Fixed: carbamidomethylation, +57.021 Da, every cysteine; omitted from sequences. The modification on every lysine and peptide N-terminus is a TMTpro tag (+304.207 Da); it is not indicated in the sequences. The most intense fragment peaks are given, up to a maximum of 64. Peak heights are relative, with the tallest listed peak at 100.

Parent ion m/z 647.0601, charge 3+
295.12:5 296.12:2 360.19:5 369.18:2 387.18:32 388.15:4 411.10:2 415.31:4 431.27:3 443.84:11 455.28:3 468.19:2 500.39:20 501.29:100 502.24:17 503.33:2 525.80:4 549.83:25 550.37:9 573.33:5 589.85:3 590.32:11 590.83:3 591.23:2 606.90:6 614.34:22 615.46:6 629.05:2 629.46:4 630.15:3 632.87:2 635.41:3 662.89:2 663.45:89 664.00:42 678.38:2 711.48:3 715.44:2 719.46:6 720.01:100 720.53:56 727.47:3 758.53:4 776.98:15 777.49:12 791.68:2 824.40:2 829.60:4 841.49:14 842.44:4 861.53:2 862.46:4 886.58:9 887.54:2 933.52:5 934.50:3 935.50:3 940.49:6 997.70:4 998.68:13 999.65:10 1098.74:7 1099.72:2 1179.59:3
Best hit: LGLGLAGLVNILNPDR
Match confidence: secure, 99%
Molecular formula: C81[13C]7H152N22[15N]2O24
Matched intensity: 66%
Bonds covered: 9 of 15
Precursor neutral mass: 1938.158 Da
Order taken from the database: L1-L5, P14-R16
Assigned peaks:
| m/z | ion |
|---|---|
| 387.18 | y3+ |
| 501.29 | y4+ |
| 614.34 | y5+ |
| 727.47 | y6+ |
| 841.49 | y7+ |
| 940.49 | y8+ |
| 758.53 | b5+ |
| 829.60 | b6+ |
| 886.58 | b7+ |
| 443.84 | b7++ |
| 500.39 | b8++ |
| 1098.74 | b9+ |
| 549.83 | b9++ |
| 606.90 | b10++ |
| 663.45 | b11++ |
| 720.01 | b12++ |
| 776.98 | b13++ |
| 824.40 | y7-NH3+ |
| 388.15 | y3+ M+1 |
| 502.24 | y4+ M+1 |
| 615.46 | y5+ M+1 |
| 842.44 | y7+ M+1 |
| 887.54 | b7+ M+1 |
| 1099.72 | b9+ M+1 |

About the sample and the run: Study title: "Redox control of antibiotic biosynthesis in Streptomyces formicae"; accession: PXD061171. Sample source (organism): Streptomyces formicae. For digestion, trypsin was used. For these measurements the instrument was Orbitrap Eclipse and fragmentation was done by CID. Expect fragment mass errors of up to 0.5 m/z.